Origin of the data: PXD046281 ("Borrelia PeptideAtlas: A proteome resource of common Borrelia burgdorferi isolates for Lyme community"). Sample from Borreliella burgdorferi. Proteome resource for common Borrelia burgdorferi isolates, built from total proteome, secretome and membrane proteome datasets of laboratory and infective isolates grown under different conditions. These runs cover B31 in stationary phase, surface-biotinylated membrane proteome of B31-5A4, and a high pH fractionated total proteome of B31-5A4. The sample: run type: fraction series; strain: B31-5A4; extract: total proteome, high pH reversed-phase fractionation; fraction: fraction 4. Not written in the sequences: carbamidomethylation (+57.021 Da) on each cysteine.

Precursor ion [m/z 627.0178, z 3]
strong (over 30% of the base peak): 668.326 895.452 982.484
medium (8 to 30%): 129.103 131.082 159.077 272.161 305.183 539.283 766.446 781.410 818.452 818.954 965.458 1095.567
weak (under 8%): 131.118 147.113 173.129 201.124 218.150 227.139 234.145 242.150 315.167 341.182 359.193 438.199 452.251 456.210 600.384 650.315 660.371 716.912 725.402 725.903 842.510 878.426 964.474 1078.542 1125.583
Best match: no reliable match
Precursor neutral mass: 1878.032 Da